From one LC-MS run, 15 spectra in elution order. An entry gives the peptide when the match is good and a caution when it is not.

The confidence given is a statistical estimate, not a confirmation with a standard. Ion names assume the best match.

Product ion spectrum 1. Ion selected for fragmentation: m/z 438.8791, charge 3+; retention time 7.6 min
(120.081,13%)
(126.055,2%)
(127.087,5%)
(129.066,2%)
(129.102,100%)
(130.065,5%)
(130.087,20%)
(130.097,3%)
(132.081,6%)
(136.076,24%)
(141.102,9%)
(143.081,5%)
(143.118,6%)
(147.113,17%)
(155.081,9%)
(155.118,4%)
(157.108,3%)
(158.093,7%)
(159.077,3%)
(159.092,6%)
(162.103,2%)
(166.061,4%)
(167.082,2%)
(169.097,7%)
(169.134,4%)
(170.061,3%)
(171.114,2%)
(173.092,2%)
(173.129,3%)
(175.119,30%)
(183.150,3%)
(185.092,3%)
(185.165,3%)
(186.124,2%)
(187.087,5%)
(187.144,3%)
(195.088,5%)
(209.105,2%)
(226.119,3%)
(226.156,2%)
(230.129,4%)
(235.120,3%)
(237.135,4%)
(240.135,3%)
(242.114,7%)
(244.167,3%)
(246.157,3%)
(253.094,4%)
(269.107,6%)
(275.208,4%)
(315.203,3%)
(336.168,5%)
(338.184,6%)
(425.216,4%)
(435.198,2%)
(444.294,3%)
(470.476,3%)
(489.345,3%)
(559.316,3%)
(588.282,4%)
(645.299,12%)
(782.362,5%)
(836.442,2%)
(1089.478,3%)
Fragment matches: 175.119 = y1+ +R; 338.184 = y2+ +Y; 425.216 = y3+ +S; 588.282 = y4+ +Y; 645.299 = y5+ +G; 782.362 = y6+ +H; 1089.478 = y9+ +GSY; 226.156 = b2+ +KP; 157.108 = y1-H2O+; 158.093 = y1-NH3+; 242.114 = internal PGS; 136.076 = immonium Y
Shortlist:
  KPGSYHGYSYR (confident)
Molecular formula: C60H83N17O17
Matched intensity: 24%
Bond coverage: 7 of 10

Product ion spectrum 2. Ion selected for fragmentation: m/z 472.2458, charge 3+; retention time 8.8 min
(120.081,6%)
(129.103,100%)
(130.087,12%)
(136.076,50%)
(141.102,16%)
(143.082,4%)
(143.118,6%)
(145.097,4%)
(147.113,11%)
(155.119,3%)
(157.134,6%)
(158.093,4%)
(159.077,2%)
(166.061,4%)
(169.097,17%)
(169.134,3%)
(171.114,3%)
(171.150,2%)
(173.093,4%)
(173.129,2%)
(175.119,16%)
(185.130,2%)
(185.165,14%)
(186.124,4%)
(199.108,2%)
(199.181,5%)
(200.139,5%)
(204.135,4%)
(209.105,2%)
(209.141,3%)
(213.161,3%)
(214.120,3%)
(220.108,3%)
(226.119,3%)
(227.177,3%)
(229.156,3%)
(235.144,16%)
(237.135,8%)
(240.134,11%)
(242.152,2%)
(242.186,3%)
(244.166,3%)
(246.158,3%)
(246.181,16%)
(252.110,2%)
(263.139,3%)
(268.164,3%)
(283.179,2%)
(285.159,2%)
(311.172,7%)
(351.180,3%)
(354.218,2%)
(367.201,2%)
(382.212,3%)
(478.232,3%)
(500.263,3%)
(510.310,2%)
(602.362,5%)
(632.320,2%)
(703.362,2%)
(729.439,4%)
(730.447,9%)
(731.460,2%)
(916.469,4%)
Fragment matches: 147.113 = y1+ +K; 204.135 = y2+ +G; 367.201 = y3+ +Y; 632.320 = y5+ +HQ; 703.362 = y6+ +A; 916.469 = y8+ +NV; 263.139 = b2+ +YV; 129.103 = y1-H2O+; 130.087 = y1-NH3+; 186.124 = y2-H2O+; 478.232 = y4-NH3+; 235.144 = a2+; 285.159 = internal NVA; 351.180 = internal VHN; 136.076 = immonium Y
Shortlist:
  YVVHNVAHQYGK (confident)
Molecular formula: C65H95N19O17
Matched intensity: 47%
Bond coverage: 7 of 11

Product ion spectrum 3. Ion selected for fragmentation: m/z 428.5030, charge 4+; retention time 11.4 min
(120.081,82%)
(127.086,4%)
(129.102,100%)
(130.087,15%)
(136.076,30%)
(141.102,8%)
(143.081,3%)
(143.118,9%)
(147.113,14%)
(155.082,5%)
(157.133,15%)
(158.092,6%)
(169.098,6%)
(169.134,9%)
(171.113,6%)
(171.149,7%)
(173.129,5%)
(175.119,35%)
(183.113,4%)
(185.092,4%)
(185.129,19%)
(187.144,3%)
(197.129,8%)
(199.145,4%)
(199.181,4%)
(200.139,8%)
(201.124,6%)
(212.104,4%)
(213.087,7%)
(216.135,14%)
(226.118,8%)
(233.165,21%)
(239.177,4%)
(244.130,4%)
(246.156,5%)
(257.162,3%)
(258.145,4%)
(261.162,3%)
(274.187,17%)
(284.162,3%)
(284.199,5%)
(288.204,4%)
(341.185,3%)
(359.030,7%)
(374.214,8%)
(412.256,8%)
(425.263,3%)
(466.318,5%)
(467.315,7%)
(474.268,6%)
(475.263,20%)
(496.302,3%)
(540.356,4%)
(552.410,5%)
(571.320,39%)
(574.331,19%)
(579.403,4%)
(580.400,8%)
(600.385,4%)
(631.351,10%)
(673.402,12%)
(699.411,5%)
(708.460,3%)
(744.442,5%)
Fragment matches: 175.119 = y1+ +R; 274.187 = y2+ +V; 474.268 = y4+ +AE; 571.320 = y5+ +P; 699.411 = y6+ +K; 261.162 = b2+ +IF; 158.092 = y1-NH3+; 257.162 = y2-NH3+; 341.185 = b6-NH3++; 233.165 = a2+; 284.162 = internal PVS; 412.256 = internal KPVS; 120.081 = immonium F
Shortlist:
  IFPDKPVSKKPAEVR (fairly confident)
Molecular formula: C79H131N21O21
Matched intensity: 32%
Bond coverage: 6 of 14

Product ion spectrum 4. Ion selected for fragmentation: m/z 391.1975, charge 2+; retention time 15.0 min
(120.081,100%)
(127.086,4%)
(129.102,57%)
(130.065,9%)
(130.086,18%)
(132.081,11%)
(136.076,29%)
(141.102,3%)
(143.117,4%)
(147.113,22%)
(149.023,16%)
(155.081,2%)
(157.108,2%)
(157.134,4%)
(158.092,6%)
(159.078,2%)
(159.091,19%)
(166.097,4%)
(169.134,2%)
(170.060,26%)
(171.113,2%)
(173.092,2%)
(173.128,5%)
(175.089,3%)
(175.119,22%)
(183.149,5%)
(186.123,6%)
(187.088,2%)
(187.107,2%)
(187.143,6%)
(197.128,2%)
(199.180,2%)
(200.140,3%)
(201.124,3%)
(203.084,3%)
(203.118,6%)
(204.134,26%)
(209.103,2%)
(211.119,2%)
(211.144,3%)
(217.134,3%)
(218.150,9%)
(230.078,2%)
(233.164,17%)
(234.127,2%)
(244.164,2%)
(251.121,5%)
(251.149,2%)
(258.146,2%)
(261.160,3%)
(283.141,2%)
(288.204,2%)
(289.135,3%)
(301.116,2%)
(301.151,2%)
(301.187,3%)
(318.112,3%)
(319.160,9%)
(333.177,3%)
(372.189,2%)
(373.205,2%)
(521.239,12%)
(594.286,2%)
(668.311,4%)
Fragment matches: -
Shortlist: unidentified

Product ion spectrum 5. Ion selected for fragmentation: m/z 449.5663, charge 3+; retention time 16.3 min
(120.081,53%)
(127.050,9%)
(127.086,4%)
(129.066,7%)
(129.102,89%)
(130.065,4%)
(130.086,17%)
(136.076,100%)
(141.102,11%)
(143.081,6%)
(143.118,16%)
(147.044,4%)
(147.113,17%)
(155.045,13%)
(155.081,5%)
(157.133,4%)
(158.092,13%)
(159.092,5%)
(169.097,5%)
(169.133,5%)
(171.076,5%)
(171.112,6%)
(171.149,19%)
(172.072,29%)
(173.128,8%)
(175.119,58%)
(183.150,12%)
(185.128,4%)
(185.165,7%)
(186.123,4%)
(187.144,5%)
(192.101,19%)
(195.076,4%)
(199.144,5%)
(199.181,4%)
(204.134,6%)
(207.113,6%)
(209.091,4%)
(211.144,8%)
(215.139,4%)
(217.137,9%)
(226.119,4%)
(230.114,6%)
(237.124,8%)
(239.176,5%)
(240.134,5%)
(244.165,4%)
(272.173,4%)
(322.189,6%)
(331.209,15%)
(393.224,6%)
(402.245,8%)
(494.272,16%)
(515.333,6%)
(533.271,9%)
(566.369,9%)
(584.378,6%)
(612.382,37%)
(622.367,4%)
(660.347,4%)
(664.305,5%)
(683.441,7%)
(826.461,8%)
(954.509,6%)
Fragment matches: 175.119 = y1+ +R; 322.189 = y2+ +F; 393.224 = y3+ +A; 494.272 = y4+ +T; 622.367 = y5+ +K; 826.461 = y7+ +GF; 954.509 = y8+ +Q; 158.092 = y1-NH3+; 237.124 = a2+; 120.081 = immonium F; 136.076 = immonium Y
Shortlist:
  YTQQGFKTAFR (fairly confident)
Molecular formula: C62H91N17O17
Matched intensity: 35%
Bond coverage: 7 of 10

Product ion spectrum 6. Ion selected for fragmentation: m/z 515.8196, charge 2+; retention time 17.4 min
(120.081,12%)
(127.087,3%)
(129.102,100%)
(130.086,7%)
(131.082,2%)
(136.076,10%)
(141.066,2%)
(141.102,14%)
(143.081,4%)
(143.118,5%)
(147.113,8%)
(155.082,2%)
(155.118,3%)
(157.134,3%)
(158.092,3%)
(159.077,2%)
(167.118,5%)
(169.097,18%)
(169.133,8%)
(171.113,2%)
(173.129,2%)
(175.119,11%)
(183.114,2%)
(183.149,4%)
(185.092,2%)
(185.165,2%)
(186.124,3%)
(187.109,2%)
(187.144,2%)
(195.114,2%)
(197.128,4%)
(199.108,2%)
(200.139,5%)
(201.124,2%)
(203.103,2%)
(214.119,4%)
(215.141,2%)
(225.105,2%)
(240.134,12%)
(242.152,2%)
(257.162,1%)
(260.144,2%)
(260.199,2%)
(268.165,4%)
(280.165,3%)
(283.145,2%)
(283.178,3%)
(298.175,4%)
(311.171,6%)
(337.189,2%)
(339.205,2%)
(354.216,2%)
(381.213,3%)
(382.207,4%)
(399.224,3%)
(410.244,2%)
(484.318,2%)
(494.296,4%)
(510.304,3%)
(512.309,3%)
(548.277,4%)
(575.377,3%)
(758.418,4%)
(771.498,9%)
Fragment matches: 147.113 = y1+ +K; 260.199 = y2+ +L; 575.377 = y5+ +TTL; 771.498 = y7+ +PV; 260.144 = b2+ +KM; 129.102 = y1-H2O+; 130.086 = y1-NH3+
Shortlist:
  KMPVTTLLK (fairly confident)
Molecular formula: C47H87N11O12S
Matched intensity: 37%
Bond coverage: 4 of 8

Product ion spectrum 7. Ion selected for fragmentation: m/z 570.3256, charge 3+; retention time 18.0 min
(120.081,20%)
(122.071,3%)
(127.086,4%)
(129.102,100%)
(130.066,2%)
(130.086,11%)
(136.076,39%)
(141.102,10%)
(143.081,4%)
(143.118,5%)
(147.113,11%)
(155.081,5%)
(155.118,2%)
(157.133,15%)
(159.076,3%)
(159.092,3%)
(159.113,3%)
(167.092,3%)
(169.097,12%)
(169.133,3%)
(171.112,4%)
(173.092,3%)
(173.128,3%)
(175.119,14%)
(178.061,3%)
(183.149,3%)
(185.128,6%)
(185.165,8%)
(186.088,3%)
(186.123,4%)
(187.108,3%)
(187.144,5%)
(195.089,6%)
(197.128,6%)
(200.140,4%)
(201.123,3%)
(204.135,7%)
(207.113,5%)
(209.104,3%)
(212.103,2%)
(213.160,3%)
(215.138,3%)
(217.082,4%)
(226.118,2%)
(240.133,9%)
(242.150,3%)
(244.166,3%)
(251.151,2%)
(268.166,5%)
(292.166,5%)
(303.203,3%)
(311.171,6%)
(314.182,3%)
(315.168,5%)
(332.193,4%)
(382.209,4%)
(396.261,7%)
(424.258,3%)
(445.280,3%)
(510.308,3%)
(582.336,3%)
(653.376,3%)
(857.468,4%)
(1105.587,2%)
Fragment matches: 147.113 = y1+ +K; 204.135 = y2+ +G; 332.193 = y3+ +Q; 445.280 = y4+ +I; 582.336 = y5+ +H; 653.376 = y6+ +A; 857.468 = y8+ +GF; 1105.587 = y10+ +TF; 185.128 = b2+ +LA; 129.102 = y1-H2O+; 130.086 = y1-NH3+; 186.123 = y2-H2O+; 187.108 = y2-NH3+; 314.182 = y3-H2O+; 315.168 = y3-NH3+; 157.133 = a2+; 120.081 = immonium F; 136.076 = immonium Y
Shortlist:
  LAYKKTFGFAHIQGK (fairly confident)
Molecular formula: C82H125N21O19
Matched intensity: 55%
Bond coverage: 9 of 14

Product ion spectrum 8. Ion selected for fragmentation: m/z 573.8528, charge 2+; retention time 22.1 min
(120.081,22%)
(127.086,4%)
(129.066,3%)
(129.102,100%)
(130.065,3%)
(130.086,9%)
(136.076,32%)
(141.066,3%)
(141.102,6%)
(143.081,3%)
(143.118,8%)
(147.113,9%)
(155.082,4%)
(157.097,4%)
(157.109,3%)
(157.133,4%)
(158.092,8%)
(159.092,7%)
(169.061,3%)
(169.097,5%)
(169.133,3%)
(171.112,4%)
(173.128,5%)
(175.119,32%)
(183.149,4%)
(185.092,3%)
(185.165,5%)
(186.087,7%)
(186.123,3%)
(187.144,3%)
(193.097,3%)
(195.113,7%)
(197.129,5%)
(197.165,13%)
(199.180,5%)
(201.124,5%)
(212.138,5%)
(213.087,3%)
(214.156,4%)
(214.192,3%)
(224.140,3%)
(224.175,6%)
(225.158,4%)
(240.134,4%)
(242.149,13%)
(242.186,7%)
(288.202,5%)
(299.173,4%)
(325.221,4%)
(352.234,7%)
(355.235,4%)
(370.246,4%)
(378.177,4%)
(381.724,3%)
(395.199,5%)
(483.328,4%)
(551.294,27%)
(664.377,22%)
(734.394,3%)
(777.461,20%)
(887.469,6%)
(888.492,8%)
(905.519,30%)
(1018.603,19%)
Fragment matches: 175.119 = y1+ +R; 395.199 = y3+ +GY; 551.294 = y5+ +GV; 664.377 = y6+ +I; 777.461 = y7+ +L; 905.519 = y8+ +Q; 1018.603 = y9+ +L; 242.186 = b2+ +KL; 370.246 = b3+ +Q; 483.328 = b4+ +L; 157.109 = y1-H2O+; 158.092 = y1-NH3+; 378.177 = y3-NH3+; 888.492 = y8-NH3+; 224.175 = b2-H2O+; 225.158 = b2-NH3+; 352.234 = b3-H2O+; 214.192 = a2+; 129.102 = internal GV-CO; 143.118 = internal IG-CO; 157.097 = internal GV; 171.112 = internal IG; 214.156 = internal LQ-CO; 242.149 = internal LQ; 355.235 = internal LQL; 136.076 = immonium Y
Shortlist:
  KLQLIGVGYR (confident)
Molecular formula: C53H91N15O13
Matched intensity: 66%
Bond coverage: 7 of 9

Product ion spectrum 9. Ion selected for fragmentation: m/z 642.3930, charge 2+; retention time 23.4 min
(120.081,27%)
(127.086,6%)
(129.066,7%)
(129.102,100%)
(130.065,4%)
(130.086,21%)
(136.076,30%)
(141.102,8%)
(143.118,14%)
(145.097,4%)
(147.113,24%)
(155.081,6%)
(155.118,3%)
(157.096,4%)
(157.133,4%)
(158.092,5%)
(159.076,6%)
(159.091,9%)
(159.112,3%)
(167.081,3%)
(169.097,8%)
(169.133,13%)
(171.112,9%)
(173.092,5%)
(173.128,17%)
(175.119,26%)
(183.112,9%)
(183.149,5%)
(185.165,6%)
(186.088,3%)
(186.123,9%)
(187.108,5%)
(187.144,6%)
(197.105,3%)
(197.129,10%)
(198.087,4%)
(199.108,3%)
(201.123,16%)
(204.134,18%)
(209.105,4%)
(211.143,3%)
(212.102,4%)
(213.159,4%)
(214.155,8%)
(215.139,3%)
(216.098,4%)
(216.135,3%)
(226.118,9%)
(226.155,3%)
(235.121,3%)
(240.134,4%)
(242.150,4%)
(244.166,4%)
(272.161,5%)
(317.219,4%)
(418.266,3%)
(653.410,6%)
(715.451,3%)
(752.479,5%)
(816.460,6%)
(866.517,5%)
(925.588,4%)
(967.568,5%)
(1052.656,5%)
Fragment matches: 147.113 = y1+ +K; 204.134 = y2+ +G; 317.219 = y3+ +L; 418.266 = y4+ +T; 653.410 = b6+; 752.479 = b7+ +V; 866.517 = b8+ +N; 967.568 = b9+ +T; 129.102 = y1-H2O+; 130.086 = y1-NH3+; 186.123 = y2-H2O+; 187.108 = y2-NH3+; 1052.656 = y10-H2O+; 197.105 = b2-NH3+
Shortlist:
  GRLNVLVNTLGK (fairly confident)
Molecular formula: C56H102N18O16
Matched intensity: 37%
Bond coverage: 6 of 11

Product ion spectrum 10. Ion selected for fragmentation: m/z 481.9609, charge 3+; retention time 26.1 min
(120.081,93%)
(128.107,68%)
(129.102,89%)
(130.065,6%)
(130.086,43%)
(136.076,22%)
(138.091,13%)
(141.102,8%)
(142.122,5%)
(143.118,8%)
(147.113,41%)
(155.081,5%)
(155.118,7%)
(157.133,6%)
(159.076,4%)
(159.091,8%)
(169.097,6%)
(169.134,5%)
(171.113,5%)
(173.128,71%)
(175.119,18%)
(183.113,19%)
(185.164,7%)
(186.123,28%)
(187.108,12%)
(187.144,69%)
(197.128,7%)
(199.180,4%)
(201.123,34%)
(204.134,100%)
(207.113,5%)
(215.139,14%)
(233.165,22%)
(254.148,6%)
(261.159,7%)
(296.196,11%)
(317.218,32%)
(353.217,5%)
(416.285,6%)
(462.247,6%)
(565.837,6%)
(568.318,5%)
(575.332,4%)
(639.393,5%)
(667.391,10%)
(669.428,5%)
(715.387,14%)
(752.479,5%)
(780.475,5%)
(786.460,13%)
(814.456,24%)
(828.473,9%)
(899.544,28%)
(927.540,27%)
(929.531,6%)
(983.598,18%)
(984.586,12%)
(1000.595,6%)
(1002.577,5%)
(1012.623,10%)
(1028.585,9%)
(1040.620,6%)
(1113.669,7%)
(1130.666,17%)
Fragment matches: 147.113 = y1+ +K; 204.134 = y2+ +G; 317.218 = y3+ +I; 416.285 = y4+ +V; 669.428 = y7+ +PGV; 983.598 = y10+ +SAR; 1130.666 = y11+ +F; 565.837 = y11++; 201.123 = b2+ +VT; 1028.585 = b10+; 129.102 = y1-H2O+; 130.086 = y1-NH3+; 186.123 = y2-H2O+; 187.108 = y2-NH3+; 183.113 = b2-H2O+; 296.196 = b3-H2O+; 173.128 = a2+; 1000.595 = a10+; 143.118 = internal IG-CO; 155.081 = internal PG; 159.076 = internal SA; 171.113 = internal IG; 187.144 = internal TL-CO; 197.128 = internal TL-H2O; 215.139 = internal TL; 233.165 = internal LF-CO; 254.148 = internal PGV; 261.159 = internal LF; 353.217 = internal PGVV; 462.247 = internal FSAR; 120.081 = immonium F
Shortlist:
  VTLFSARPGVVIGK (confident)
Molecular formula: C67H114N18O17
Matched intensity: 68%
Bond coverage: 8 of 13

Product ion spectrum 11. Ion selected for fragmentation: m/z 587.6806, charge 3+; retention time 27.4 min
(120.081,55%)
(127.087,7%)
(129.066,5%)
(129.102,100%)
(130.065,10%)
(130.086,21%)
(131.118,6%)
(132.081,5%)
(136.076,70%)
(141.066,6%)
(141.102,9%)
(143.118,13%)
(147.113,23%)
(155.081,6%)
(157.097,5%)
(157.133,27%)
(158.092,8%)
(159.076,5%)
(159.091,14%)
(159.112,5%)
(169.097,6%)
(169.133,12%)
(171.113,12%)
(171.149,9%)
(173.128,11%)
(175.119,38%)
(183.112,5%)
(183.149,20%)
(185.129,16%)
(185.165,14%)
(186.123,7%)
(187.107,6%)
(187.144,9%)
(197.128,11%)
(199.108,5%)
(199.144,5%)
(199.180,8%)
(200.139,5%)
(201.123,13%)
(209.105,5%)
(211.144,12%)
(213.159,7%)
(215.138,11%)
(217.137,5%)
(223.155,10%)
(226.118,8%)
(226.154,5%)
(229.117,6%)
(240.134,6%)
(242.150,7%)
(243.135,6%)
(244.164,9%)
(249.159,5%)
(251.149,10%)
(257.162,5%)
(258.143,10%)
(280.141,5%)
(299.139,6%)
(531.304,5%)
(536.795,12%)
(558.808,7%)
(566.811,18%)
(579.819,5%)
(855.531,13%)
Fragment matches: 147.113 = y1+ +K; 855.531 = y7+; 185.129 = b2+ +LA; 129.102 = y1-H2O+; 130.086 = y1-NH3+; 257.162 = y2-H2O+; 258.143 = y2-NH3+; 157.133 = a2+
Shortlist:
  LADTIAAHLPLKLEQK (tentative)

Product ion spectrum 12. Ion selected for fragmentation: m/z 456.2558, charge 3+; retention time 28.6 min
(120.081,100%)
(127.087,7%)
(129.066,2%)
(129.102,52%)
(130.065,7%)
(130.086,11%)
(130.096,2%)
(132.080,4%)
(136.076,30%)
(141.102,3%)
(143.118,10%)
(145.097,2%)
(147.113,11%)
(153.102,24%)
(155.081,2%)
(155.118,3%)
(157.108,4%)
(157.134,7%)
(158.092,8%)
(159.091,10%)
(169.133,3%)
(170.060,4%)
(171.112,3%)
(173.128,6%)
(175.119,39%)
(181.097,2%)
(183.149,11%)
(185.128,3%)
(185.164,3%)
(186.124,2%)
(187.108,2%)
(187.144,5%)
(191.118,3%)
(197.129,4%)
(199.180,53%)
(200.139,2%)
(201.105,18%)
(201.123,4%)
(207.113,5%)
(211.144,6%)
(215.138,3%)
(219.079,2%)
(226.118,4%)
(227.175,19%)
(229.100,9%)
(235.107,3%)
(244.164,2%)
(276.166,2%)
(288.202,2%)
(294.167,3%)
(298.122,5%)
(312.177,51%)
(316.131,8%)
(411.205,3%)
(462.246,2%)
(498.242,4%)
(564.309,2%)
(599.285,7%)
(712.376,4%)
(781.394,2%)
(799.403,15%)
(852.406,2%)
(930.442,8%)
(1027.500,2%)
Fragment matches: 175.119 = y1+ +R; 312.177 = y2+ +H; 498.242 = y4+ +AD; 599.285 = y5+ +T; 712.376 = y6+ +L; 799.403 = y7+ +S; 930.442 = y8+ +M; 1027.500 = y9+ +P; 227.175 = b2+ +LI; 157.108 = y1-H2O+; 158.092 = y1-NH3+; 294.167 = y2-H2O+; 781.394 = y7-H2O+; 199.180 = a2+; 298.122 = internal PMS-H2O; 316.131 = internal PMS
Shortlist:
  LILPMSLTADHR (confident)
Molecular formula: C60H103N17O17S
Matched intensity: 36%
Bond coverage: 9 of 11

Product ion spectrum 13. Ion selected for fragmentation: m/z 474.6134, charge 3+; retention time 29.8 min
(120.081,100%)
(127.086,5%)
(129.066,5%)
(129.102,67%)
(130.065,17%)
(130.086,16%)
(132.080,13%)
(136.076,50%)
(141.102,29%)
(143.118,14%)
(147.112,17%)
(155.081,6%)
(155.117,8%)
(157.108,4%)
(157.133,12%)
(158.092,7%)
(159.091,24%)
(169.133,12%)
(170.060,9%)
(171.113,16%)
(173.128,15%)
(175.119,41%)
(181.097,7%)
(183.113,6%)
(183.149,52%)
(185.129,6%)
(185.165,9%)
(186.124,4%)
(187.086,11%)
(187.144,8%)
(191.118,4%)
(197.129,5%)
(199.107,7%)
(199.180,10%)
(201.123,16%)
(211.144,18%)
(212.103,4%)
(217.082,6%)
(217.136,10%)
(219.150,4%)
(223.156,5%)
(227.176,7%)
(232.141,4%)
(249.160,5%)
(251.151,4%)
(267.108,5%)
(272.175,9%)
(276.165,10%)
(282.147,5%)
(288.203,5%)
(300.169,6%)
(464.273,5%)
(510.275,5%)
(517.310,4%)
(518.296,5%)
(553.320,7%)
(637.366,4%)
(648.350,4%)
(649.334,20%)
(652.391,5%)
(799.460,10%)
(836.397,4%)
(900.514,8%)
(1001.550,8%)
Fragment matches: 553.320 = y5+; 652.391 = y6+ +V; 799.460 = y7+ +F; 900.514 = y8+ +T; 1001.550 = y9+ +T; 211.144 = b2+ +LP; 171.113 = y2-H2O+; 464.273 = y4-H2O+; 183.149 = a2+; 120.081 = immonium F
Shortlist:
  LPIPTTFVARHLG (fairly confident)
Molecular formula: C67H108N18O16
Matched intensity: 28%
Bond coverage: 6 of 12

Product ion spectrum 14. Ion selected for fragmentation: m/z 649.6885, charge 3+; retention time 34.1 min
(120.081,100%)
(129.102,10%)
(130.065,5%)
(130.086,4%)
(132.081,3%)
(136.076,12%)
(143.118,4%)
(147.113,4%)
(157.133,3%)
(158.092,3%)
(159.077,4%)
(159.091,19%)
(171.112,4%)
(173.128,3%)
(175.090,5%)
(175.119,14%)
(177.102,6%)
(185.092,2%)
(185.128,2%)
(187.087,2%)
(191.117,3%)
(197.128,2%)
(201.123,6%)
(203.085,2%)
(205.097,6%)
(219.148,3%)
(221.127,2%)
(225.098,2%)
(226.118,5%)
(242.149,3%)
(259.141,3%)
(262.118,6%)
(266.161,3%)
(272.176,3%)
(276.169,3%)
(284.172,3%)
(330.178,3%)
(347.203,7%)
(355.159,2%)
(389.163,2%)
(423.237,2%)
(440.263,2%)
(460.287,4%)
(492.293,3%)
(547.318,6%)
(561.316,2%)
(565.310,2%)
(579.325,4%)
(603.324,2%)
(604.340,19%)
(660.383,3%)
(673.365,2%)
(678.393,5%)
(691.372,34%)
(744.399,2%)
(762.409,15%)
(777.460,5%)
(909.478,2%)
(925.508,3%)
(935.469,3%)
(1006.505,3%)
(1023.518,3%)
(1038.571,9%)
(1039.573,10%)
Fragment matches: 175.119 = y1+ +R; 276.169 = y2+ +T; 347.203 = y3+ +A; 460.287 = y4+ +L; 547.318 = y5+ +S; 604.340 = y6+ +G; 691.372 = y7+ +S; 762.409 = y8+ +A; 909.478 = y9+ +F; 1023.518 = y11+ +GG; 171.112 = b2+ +IG; 242.149 = b3+ +A; 492.293 = b5+ +IH; 579.325 = b6+ +S; 678.393 = b7+ +V; 777.460 = b8+ +V; 1038.571 = b11+ +FGG; 158.092 = y1-NH3+; 259.141 = y2-NH3+; 330.178 = y3-NH3+; 673.365 = y7-H2O+; 561.316 = b6-H2O+; 660.383 = b7-H2O+; 143.118 = a2+; 157.133 = internal AI-CO; 159.077 = internal AS; 173.128 = internal SL-CO; 177.102 = internal FG-CO; 185.128 = internal AI; 201.123 = internal SL; 205.097 = internal FG; 225.098 = internal HS; 262.118 = internal FGG; 423.237 = internal HSVV; 120.081 = immonium F; 1039.573 = b11+ 13C
Shortlist:
  IGAIHSVVFGGFASGSLATR (confident)
Molecular formula: C88H139N25O25
Matched intensity: 73%
Bond coverage: 16 of 19

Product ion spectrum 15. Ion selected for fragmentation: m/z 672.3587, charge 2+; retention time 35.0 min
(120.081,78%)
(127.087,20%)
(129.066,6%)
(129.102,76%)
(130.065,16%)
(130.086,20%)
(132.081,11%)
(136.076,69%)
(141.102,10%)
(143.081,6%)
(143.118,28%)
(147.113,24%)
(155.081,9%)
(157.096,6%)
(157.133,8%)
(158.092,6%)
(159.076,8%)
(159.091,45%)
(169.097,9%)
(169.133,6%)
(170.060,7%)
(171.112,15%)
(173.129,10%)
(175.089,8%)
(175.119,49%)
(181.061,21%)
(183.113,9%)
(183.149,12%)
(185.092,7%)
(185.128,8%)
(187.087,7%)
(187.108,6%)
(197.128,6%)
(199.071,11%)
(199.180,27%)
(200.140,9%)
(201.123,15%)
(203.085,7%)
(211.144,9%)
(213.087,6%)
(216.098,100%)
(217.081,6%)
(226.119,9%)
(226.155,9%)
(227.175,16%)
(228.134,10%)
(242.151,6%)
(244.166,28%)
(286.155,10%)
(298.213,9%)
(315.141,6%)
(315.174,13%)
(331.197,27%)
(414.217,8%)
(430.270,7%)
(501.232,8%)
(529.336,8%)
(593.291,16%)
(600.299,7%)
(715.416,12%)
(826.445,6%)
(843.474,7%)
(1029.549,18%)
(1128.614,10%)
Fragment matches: 147.113 = y1+ +K; 244.166 = y2+ +P; 331.197 = y3+ +S; 430.270 = y4+ +V; 529.336 = y5+ +V; 715.416 = y6+ +W; 843.474 = y7+ +Q; 1029.549 = y8+ +W; 1128.614 = y9+ +V; 216.098 = b2+ +SQ; 129.102 = y1-H2O+; 130.086 = y1-NH3+; 226.155 = y2-H2O+; 826.445 = y7-NH3+; 199.071 = b2-NH3+; 414.217 = internal QVW; 159.091 = immonium W
Shortlist:
  SQVWQWVVSPK (confident)
Molecular formula: C64H94N16O16
Matched intensity: 39%
Bond coverage: 9 of 10

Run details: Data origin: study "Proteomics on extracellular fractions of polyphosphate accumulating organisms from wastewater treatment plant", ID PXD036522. The sample: organism: polyphosphate accumulating organism enrichment (Ca. Accumulibacter, Dechloromonas); material: extracellular polymeric substances of enrichment biomass; treatment: 13C-acetate labelling; medium: mineral medium with acetate and yeast extract; setting: anaerobic-aerobic sequencing batch reactor, end of aerobic phase; extract: alkaline EPS extraction (0.1 M NaOH, 80 °C). The proteins had been digested by trypsin. Setup: Q Exactive, HCD.